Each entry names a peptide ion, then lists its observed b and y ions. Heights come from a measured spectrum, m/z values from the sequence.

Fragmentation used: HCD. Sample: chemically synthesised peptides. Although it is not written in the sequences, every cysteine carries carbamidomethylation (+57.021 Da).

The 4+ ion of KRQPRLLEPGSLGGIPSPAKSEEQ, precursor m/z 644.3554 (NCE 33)
  peak(147.076, 9) y(1)
  peak(394.693, 19) y(7)^2
  peak(421.582, 2) b(11)^3
  peak(438.209, 2) y(8)^2
  peak(478.284, 3) b(13)^3
  peak(486.735, 22) y(9)^2
  peak(497.291, 2) b(14)^3
  peak(511.317, 5) b(8)^2
  peak(588.354, 2) b(10)^2
  peak(620.289, 4) y(5)
  peak(631.870, 10) b(11)^2
  peak(688.412, 4) b(12)^2
  peak(691.326, 2) y(6)
  peak(716.923, 5) b(13)^2
  peak(745.434, 100) b(14)^2
  peak(801.976, 34) b(15)^2
  peak(875.411, 6) y(8)
  peak(894.018, 1) b(17)^2
  peak(972.463, 19) y(9)

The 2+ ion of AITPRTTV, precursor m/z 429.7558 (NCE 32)
  peak(118.086, 6) y(1)
  peak(185.128, 31) b(2)
  peak(219.134, 2) y(2)
  peak(286.176, 4) b(3)
  peak(287.171, 8) y(5)^2
  peak(320.182, 2) y(3)
  peak(337.695, 3) y(6)^2
  peak(371.216, 1) b(7)^2
  peak(476.283, 6) y(4)
  peak(573.336, 81) y(5)
  peak(674.383, 100) y(6)
  peak(787.467, 2) y(7)

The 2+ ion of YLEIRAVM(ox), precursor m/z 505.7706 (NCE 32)
  peak(166.053, 29) y(1)
  peak(265.122, 4) y(2)
  peak(277.155, 16) b(2)
  peak(406.197, 4) b(3)
  peak(492.260, 7) y(4)
  peak(605.344, 26) y(5)
  peak(675.382, 3) b(5)
  peak(734.387, 100) y(6)
  peak(746.420, 4) b(6)
  peak(845.488, 9) b(7)
  peak(847.471, 26) y(7)

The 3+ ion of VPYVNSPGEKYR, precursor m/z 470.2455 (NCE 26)
  peak(197.128, 9) b(2)
  peak(338.182, 3) y(2)
  peak(360.192, 9) b(3)
  peak(375.201, 12) y(6)^2
  peak(418.717, 9) y(7)^2
  peak(466.277, 6) y(3)
  peak(475.738, 24) y(8)^2
  peak(525.272, 59) y(9)^2
  peak(606.804, 100) y(10)^2
  peak(652.341, 9) y(5)
  peak(655.330, 74) y(11)^2
  peak(749.394, 26) y(6)
  peak(836.426, 9) y(7)
  peak(950.469, 18) y(8)
  peak(1049.537, 6) y(9)

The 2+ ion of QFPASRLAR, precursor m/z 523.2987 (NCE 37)
  peak(175.119, 82) y(1)
  peak(246.156, 4) y(2)
  peak(276.134, 12) b(2)
  peak(359.240, 10) y(3)
  peak(373.187, 3) b(3)
  peak(385.735, 100) y(7)^2
  peak(436.243, 3) b(8)^2
  peak(459.269, 27) y(8)^2
  peak(602.373, 3) y(5)
  peak(673.410, 4) y(6)
  peak(687.357, 6) b(6)
  peak(770.463, 63) y(7)
  peak(800.441, 6) b(7)
  peak(871.478, 12) b(8)

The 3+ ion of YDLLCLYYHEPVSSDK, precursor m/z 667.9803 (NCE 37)
  peak(147.113, 24) y(1)
  peak(262.140, 21) y(2)
  peak(279.098, 93) b(2)
  peak(349.172, 21) y(3)
  peak(392.182, 21) b(3)
  peak(436.204, 48) y(4)
  peak(449.717, 14) y(8)^2
  peak(531.249, 7) y(9)^2
  peak(535.272, 7) y(5)
  peak(612.780, 7) y(10)^2
  peak(632.325, 100) y(6)
  peak(669.322, 5) y(11)^2
  peak(749.338, 10) y(12)^2
  peak(761.368, 21) y(7)
  peak(805.880, 2) y(13)^2
  peak(898.427, 24) y(8)
  peak(1061.490, 14) y(9)
  peak(1224.553, 12) y(10)
  peak(1337.637, 5) y(11)
  peak(1497.668, 2) y(12)

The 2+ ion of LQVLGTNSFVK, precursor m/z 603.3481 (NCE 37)
  peak(147.113, 8) y(1)
  peak(242.150, 100) b(2)
  peak(246.181, 8) y(2)
  peak(341.218, 17) b(3)
  peak(393.250, 8) y(3)
  peak(480.282, 9) y(4)
  peak(594.325, 7) y(5)
  peak(695.372, 6) y(6)
  peak(752.394, 33) y(7)
  peak(865.478, 29) y(8)
  peak(964.546, 27) y(9)

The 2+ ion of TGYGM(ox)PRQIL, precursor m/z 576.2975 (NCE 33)
  peak(132.102, 7) y(1)
  peak(159.076, 19) b(2)
  peak(245.186, 5) y(2)
  peak(322.140, 7) b(3)
  peak(379.161, 8) b(4)
  peak(390.179, 2) b(7)^2
  peak(454.208, 8) b(8)^2
  peak(497.263, 5) y(8)^2
  peak(510.750, 2) b(9)^2
  peak(526.197, 3) b(5)
  peak(529.346, 3) y(4)
  peak(626.398, 100) y(5)
  peak(773.434, 11) y(6)
  peak(779.350, 4) b(7)
  peak(830.455, 55) y(7)
  peak(907.409, 11) b(8)
  peak(993.519, 12) y(8)
  peak(1020.493, 2) b(9)
  peak(1050.540, 8) y(9)

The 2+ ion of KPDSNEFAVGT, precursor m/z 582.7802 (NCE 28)
  peak(120.066, 17) y(1)
  peak(177.087, 35) y(2)
  peak(226.155, 2) b(2)
  peak(276.155, 9) y(3)
  peak(336.153, 2) b(6)^2
  peak(341.182, 1) b(3)
  peak(347.193, 1) y(4)
  peak(409.688, 10) b(7)^2
  peak(445.206, 17) b(8)^2
  peak(494.740, 3) b(9)^2
  peak(523.251, 2) b(10)^2
  peak(542.257, 2) b(5)
  peak(671.299, 17) b(6)
  peak(818.368, 20) b(7)
  peak(889.405, 100) b(8)
  peak(988.473, 59) b(9)
  peak(1045.495, 8) b(10)